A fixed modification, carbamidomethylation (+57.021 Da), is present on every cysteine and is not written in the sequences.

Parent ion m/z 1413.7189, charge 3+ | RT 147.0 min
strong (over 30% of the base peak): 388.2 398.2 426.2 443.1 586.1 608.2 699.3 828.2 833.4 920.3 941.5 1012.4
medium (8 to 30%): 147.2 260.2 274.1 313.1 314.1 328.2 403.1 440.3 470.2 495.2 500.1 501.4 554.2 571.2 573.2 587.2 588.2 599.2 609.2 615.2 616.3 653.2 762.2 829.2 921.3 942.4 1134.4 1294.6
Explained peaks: 147.2 = y1; 260.2 = y2; 388.2 = y4; 501.4 = y5; 615.2 = y6; 762.2 = y7; 833.4 = y8; 920.3 = y9; 1134.4 = y11; 1294.6 = y12; 426.2 = b4; 586.1 = b5; 699.3 = b6; 828.2 = b7; 941.5 = b8; 1012.4 = b9; 313.1 = b3 or y3-H2O; 587.2 = b5 isotope; 616.3 = y6 isotope; 829.2 = b7 isotope; 921.3 = y9 isotope; 942.4 = b8 isotope
First choice: [Gln->pyro-Glu]-QSNLCLEIALPTKPLNDVNDENGEIALCTLSAFNLGAIK
P(correct): 0.90
Modifications: cyclisation to pyroglutamate on the N-terminus; Molecular formula: C184H300N48O62S2; Calculated mass: 4238.1239 Da; Mass error: +2.6 ppm; Bonds covered: 16 of 38; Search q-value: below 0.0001; Neutral mass: 4238.135 Da; Order not fixed by the main ion series: Q1-L4, L10-L27, T29-L30, G36-A37

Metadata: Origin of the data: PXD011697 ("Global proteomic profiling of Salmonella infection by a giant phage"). The sample material stems from Salmonella phage SPN3US. Sample conditions: material: cells; medium: M9CA medium with glucose. Enzyme: trypsin. Data acquired on Orbitrap Fusion Lumos. Fragment masses are of low resolution, good to about 0.5 m/z.